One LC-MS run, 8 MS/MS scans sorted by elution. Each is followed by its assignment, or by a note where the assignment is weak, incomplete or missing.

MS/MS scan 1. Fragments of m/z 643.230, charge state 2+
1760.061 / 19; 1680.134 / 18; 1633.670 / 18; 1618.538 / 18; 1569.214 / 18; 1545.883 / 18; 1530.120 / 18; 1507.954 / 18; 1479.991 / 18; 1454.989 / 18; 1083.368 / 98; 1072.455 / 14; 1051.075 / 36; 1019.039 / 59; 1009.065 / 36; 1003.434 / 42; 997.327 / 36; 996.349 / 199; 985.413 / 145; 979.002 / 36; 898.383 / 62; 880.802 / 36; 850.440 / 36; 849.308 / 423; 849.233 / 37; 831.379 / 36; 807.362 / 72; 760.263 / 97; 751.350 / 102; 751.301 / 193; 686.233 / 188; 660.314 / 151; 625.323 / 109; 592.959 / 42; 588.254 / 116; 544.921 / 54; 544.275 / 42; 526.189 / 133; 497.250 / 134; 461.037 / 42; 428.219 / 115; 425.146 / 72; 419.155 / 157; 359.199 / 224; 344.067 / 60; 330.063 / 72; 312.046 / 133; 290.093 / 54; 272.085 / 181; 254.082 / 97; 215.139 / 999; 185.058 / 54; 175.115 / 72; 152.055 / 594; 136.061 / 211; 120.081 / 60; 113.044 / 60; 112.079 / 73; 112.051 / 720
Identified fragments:
- y1 +R, 175.12
- y3 +PS, 359.20
- y4 +S[Phospho], 526.19
- y5 +C[Carbamidomethyl], 686.23
- y6 +Y, 849.31
- y6²⁺, 425.15
- y7 +F, 996.35
- y8 +S, 1083.37
- b3 +DSS, 290.09
- b6 +FYC[Carbamidomethyl], 760.26
- y4-H3PO4, 428.22
- y5-H3PO4, 588.25
- y6-H3PO4, 751.30
- y7-H3PO4, 898.38
- y8-H3PO4, 985.41
- y9-H3PO4, 1072.46
- b2-H2O, 185.06
- b3-H2O, 272.09
- b4-H2O, 419.16
- immonium F, 120.08
Sequence: DSSFYC[Carbamidomethyl]S[Phospho]PSR
Probability: 0.98

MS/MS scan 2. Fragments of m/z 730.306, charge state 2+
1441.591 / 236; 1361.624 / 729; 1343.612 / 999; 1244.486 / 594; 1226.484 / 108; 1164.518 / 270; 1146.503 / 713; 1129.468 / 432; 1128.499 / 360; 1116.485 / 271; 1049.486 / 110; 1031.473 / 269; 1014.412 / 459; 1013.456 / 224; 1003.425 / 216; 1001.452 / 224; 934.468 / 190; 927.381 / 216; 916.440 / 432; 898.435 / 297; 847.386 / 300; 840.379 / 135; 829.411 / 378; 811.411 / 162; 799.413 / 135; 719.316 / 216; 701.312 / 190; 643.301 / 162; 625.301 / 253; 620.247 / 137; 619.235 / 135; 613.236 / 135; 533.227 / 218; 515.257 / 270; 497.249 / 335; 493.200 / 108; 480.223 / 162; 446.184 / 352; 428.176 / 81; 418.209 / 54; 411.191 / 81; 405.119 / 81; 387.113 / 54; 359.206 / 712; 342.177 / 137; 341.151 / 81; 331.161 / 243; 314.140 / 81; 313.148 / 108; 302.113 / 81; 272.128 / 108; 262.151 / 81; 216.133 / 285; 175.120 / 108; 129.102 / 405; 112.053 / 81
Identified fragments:
- y1 +R, 175.12
- y2 +S, 262.15
- y3 +P, 359.21
- y5 +SS[Phospho], 613.24
- y8 +SVQ, 927.38
- y9 +S, 1014.41
- y10 +D, 1129.47
- y11 +D, 1244.49
- b2 +SK, 216.13
- b3 +D, 331.16
- b4 +D, 446.18
- b5 +S, 533.23
- b6 +S, 620.25
- b7 +V, 719.32
- b8 +Q, 847.39
- y3-NH3, 342.18
- y5-H3PO4, 515.26
- y8-H3PO4, 829.41
- y9-H3PO4, 916.44
- y10-H3PO4, 1031.47
- y11-H3PO4, 1146.50
- y11-H2O, 1226.48
- b3-H2O, 313.15
- b3-NH3, 314.14
- b4-H2O, 428.18
- b6-NH3²⁺, 302.11
- b7-H2O, 701.31
- b10-H3PO4, 1003.43
Sequence: SKDDSSVQSS[Phospho]PSR
Probability: 0.80
Also possible: SKDDSSVQS[Phospho]SPSR (0.15)
Too few site-determining ions to place the modification firmly.

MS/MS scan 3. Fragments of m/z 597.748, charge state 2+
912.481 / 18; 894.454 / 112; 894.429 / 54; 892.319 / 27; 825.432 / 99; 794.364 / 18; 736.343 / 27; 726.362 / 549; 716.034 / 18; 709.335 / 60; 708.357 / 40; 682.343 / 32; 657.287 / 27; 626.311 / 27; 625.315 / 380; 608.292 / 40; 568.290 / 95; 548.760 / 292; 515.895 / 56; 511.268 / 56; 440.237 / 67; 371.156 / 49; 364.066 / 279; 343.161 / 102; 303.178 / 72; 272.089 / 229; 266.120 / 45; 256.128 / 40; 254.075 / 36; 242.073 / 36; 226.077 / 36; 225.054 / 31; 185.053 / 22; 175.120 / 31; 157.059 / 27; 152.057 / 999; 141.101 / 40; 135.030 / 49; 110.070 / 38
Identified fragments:
- y1 +R, 175.12
- y2 +Q, 303.18
- y3 +H, 440.24
- y4 +A, 511.27
- y5 +G, 568.29
- y6 +G, 625.32
- y7 +T, 726.36
- y8 +V, 825.43
- b9, 892.32
- y6-NH3, 608.29
- y7-H2O, 708.36
- y7-NH3, 709.34
- y9-H2O, 894.45
- b2-H3PO4, 185.05
- b3-H3PO4, 272.09
- b4-H3PO4, 371.16
- b8-H3PO4, 657.29
- precursor-H3PO4²⁺, 548.76
- immonium H, 110.07
Sequence: S[Phospho]DSVTGGAHQR
Probability: 0.55
Also possible: SDS[Phospho]VTGGAHQR (0.40)
Too few site-determining ions to place the modification firmly.

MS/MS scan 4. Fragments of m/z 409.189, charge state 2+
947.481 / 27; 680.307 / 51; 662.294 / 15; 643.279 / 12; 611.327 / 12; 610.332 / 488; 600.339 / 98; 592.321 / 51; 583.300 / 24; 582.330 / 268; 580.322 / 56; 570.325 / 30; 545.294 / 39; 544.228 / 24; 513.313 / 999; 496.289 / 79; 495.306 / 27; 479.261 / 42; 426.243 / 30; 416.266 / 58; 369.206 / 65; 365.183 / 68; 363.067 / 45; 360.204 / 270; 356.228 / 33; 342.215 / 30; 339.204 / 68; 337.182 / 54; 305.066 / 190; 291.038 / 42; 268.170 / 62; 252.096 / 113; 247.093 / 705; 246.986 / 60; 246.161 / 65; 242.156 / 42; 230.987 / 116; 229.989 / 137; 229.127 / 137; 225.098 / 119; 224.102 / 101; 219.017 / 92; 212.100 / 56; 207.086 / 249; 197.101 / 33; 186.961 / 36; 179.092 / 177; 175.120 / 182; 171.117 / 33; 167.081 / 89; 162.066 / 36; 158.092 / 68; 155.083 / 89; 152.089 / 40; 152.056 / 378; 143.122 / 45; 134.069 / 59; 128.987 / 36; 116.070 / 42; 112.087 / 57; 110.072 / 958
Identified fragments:
- y1 +R, 175.12
- y4 +GLA, 416.27
- y5 +P, 513.31
- y6 +S[Phospho], 680.31
- b2 +HS[Phospho], 305.07
- y1-NH3, 158.09
- y2-NH3, 229.13
- y3-NH3, 342.22
- y5-NH3, 496.29
- y6-H3PO4, 582.33
- y6-H2O, 662.29
- b2-H3PO4, 207.09
- b6-H3PO4, 545.29
- precursor-H3PO4²⁺, 360.20
- internal PG, 155.08
- internal PGLA, 339.20
- immonium H, 110.07
- immonium R-NH3, 112.09
Sequence: HS[Phospho]PGLAR
Probability: 0.99

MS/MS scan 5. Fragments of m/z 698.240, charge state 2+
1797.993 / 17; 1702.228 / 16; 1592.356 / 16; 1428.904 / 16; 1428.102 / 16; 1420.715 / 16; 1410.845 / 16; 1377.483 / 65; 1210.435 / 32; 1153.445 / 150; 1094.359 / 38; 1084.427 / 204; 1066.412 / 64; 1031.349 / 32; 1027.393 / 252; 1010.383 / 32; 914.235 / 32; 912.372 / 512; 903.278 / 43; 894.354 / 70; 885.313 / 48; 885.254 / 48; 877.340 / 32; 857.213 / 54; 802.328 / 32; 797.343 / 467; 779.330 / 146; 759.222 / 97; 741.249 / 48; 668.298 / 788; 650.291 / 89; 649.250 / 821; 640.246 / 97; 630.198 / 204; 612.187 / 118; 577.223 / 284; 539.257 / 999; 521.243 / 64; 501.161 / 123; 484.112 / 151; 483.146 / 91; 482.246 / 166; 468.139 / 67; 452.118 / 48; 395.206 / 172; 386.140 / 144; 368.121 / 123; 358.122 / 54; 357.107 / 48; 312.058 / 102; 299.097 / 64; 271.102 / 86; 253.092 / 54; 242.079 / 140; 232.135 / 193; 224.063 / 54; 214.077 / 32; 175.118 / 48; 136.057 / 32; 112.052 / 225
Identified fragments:
- y1 +R, 175.12
- y3 +YG, 395.21
- y5 +GS, 539.26
- y6 +E, 668.30
- y7 +E, 797.34
- y8 +D, 912.37
- y9 +D, 1027.39
- y10 +G, 1084.43
- b3 +SGS[Phospho], 312.06
- b5 +GD, 484.11
- b8 +DEE, 857.21
- b9 +G, 914.24
- y5-H2O, 521.24
- y6-H2O, 650.29
- y7-H2O, 779.33
- y8-H2O, 894.35
- y9-NH3, 1010.38
- y10-H2O, 1066.41
- y11-H3PO4, 1153.45
- y11-H3PO4²⁺, 577.22
- b4-H3PO4, 271.10
- b6-H3PO4, 501.16
- b7-H3PO4, 630.20
- precursor-H3PO4²⁺, 649.25
Sequence: SGS[Phospho]GDDEEGSYGR
Probability: 0.99

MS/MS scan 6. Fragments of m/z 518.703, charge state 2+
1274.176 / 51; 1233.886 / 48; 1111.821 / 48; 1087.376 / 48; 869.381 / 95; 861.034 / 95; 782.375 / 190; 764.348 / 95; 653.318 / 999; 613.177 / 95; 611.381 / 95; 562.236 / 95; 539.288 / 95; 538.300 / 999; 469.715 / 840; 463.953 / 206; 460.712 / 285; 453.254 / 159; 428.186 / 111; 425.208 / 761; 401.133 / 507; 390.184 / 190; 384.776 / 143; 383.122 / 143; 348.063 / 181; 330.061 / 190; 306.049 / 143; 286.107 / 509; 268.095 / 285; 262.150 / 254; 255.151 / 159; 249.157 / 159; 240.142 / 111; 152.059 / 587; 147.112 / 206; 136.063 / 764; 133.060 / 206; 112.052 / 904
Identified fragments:
- y2 +SR, 262.15
- y3 +Y, 425.21
- y4 +I, 538.30
- y5 +D, 653.32
- y6 +E, 782.38
- y6-H2O, 764.35
- b3-H3PO4, 286.11
- b4-H3PO4, 401.13
- precursor-H3PO4²⁺, 469.72
Sequence: SS[Phospho]EDIYSR
Probability: 0.55
Also possible: S[Phospho]SEDIYSR (0.45)
Too few site-determining ions to place the modification firmly.

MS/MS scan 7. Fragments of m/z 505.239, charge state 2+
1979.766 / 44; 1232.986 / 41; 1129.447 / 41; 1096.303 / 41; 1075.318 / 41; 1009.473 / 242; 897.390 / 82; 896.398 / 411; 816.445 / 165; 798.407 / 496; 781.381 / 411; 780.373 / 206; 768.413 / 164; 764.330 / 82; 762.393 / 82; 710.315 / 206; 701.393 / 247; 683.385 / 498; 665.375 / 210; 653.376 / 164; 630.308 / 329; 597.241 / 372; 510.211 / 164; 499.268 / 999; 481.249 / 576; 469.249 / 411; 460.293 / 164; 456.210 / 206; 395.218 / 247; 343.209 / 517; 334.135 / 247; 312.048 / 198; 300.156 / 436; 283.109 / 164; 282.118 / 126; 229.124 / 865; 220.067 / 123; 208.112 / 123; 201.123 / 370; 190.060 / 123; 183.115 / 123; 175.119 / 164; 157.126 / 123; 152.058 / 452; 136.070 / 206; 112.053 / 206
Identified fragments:
- y1 +R, 175.12
- y3 +PA, 343.21
- y4 +S[Phospho], 510.21
- y5 +S, 597.24
- y6 +L, 710.32
- y8 +DA, 896.40
- b3 +IDA, 300.16
- b7, 764.33
- y5-H3PO4, 499.27
- y7-H3PO4, 683.39
- y8-H3PO4, 798.41
- a2, 201.12
- precursor, 1009.47
Sequence: IDALSS[Phospho]PAR
Probability: 0.98

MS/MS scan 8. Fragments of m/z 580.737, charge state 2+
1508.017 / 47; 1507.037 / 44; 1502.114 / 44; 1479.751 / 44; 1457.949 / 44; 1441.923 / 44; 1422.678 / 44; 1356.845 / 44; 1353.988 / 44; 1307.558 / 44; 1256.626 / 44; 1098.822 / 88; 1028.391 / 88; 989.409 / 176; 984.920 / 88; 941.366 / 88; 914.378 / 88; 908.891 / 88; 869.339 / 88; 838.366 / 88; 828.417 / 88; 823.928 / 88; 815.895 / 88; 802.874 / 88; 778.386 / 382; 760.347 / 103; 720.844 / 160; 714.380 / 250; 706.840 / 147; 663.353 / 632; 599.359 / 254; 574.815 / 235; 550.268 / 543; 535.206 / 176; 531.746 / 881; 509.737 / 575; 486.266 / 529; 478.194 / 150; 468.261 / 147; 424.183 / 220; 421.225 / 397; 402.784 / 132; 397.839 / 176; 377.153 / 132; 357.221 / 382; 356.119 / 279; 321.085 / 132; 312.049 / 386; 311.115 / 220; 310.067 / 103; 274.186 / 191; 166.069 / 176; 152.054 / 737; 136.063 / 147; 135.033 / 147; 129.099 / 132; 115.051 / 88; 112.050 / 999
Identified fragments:
- y2 +VR, 274.19
- y3 +M[Oxidation], 421.23
- y4 +E, 550.27
- y5 +L, 663.35
- y6 +D, 778.39
- y5-CH4SO, 599.36
- y6-CH4SO, 714.38
- precursor-H3PO4²⁺, 531.75
Sequence: TS[Phospho]NDLEM[Oxidation]VR
Probability: 0.55
Also possible: T[Phospho]SNDLEM[Oxidation]VR (0.40)
Too few site-determining ions to place the modification firmly.

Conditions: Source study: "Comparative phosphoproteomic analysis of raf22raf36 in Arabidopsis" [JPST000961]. In terms of species, the sample is from Arabidopsis thaliana. Proteins were cut into peptides with trypsin. The instrument used was TripleTOF 5600.